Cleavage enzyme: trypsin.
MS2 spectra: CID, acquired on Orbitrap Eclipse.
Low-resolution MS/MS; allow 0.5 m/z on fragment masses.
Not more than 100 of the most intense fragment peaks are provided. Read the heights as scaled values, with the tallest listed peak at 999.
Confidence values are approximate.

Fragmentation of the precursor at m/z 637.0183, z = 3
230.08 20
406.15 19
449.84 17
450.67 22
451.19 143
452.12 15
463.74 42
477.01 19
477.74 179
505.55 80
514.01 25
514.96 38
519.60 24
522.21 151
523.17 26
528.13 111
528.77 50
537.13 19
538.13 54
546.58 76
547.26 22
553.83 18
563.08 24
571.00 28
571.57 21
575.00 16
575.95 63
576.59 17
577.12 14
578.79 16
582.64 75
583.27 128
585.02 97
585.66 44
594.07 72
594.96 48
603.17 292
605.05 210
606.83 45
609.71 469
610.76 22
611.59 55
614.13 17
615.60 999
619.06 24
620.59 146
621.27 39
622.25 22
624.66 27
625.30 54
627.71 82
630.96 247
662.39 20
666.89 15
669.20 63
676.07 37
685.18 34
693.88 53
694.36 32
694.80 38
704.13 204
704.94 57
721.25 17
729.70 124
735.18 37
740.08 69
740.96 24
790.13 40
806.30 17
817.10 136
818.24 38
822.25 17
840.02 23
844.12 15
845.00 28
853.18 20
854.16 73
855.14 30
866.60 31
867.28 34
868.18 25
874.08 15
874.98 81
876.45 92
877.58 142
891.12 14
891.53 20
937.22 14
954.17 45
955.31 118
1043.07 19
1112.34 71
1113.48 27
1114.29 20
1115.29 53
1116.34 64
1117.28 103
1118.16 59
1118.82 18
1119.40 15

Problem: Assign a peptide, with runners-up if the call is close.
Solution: [TMTpro]-GNVEIHTNAM[Oxidation]AK[TMTpro] (prob. 0.99)

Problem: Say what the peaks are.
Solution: 603.17 y8^2, 630.96 precursor-18^3, 704.13 b4, 477.74 b6^2, 522.21 y2, 620.59 b9^2, 451.19 y1, 817.10 b5, 729.70 b11^2, 955.31 y6, 528.13 b7^2, 585.02 b8^2, 546.58 y7^2, 854.16 y5, 740.08 y4, 669.20 y3, 704.94 b4 isotope, 818.24 b5 isotope, 855.14 y5 isotope, 523.17 y2 isotope, 740.96 y4 isotope, 452.12 y1 isotope

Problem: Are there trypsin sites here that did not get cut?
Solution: None.